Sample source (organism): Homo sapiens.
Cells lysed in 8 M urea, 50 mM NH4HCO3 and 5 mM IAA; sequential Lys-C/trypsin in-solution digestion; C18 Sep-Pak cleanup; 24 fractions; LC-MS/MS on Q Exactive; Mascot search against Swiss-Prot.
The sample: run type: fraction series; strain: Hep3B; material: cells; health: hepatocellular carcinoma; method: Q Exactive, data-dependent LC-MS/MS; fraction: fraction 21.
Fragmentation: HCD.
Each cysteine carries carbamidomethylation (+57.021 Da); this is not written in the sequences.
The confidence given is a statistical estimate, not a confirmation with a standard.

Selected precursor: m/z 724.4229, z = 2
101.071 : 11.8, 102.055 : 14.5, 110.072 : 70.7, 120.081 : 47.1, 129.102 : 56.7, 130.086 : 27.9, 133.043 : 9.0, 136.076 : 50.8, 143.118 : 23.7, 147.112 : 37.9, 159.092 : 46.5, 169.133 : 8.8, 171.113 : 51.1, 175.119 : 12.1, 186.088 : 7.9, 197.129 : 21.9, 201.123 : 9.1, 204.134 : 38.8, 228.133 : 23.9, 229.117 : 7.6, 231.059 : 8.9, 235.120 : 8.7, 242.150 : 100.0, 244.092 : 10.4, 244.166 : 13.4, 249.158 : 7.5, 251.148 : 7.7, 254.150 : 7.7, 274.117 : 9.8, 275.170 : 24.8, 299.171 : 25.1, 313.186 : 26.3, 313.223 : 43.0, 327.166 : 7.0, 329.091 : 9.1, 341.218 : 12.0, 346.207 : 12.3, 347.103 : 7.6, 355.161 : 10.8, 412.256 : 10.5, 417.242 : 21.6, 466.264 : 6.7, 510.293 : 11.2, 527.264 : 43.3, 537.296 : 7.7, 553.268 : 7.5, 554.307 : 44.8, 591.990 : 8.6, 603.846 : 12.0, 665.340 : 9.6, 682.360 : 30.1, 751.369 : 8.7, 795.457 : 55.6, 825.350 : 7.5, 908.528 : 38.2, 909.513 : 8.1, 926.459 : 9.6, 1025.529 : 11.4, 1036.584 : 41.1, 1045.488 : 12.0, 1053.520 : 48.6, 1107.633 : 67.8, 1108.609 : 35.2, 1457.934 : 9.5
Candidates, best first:
1) LGAVAQLLQHAAAGK 99%
Mods: none
Chemical formula: C64H110N20O18
Theoretical neutral mass: 1446.8307 Da
Error: +0.4 ppm
Matched intensity: 62%
Backbone bonds with an ion: 13 of 14
Taxon: Homo sapiens
Measured neutral mass: 1446.831 Da
Order taken from the database: L1-G2
Interpreted peaks: imm(Q) at 101.071 | imm(H) at 110.072 | y1-H2O at 129.102 | y1-NH3 at 130.086 | a2 at 143.118 | y1 at 147.112 | b2 at 171.113 | y2 at 204.134 | int GAV at 228.133 | b3 at 242.150 | y3 at 275.170 | int VAQ at 299.171 | int AQL at 313.186 | a4 at 313.223 | b4 at 341.218 | y4 at 346.207 | b5 at 412.256 | y5 at 417.242 | y10-NH3²⁺ at 510.293 | y6 at 554.307 | y12²⁺ at 603.846 | y7-NH3 at 665.340 | y7 at 682.360 | y8 at 795.457 | y9 at 908.528 | y10 at 1036.584 | y11 at 1107.633